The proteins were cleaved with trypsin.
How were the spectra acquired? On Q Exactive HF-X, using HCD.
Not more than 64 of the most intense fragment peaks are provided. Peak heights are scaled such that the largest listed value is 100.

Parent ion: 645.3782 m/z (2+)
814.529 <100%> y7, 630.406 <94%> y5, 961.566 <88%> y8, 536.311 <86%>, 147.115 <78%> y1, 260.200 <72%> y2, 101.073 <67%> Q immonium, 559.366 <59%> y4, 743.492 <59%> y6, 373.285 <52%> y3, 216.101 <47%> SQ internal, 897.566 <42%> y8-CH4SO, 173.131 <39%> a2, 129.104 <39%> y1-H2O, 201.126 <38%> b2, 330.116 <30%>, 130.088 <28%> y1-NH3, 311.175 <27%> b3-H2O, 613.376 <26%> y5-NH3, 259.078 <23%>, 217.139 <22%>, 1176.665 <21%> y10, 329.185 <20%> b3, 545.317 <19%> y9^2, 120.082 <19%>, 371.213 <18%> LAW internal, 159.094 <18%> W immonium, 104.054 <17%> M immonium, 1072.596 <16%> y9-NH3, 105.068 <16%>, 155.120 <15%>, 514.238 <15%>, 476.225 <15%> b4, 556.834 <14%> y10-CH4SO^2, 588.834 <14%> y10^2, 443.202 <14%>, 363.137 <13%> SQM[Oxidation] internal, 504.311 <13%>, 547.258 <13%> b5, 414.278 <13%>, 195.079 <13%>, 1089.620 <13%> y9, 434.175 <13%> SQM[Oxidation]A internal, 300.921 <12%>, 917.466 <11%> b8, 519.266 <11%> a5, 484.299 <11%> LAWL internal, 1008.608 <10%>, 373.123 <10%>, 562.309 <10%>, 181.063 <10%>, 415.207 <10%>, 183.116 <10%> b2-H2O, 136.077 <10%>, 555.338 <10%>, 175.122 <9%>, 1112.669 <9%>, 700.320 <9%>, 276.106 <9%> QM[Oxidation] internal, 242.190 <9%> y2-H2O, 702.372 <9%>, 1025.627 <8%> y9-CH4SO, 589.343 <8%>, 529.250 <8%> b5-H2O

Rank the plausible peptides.
LSQM[Oxidation]ALAWLLK
Assignment confidence: 0.99
Other contenders: nothing close

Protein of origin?
Aldo/keto reductase (KII88_07465, A0AB35G0I0, Leuconostoc gelidum), residues 277 to 287; it is shared, with other genes numbering 2.

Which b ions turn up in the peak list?
b2, b3, b4, b5 and b8.

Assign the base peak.
The identity of the m/z 814.529 peak is y7: the last 7 residues (ALAWLLK), charge 1+.

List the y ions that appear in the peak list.
y1, y2, y3, y4, y5, y6, y7, y8, y9 and y10.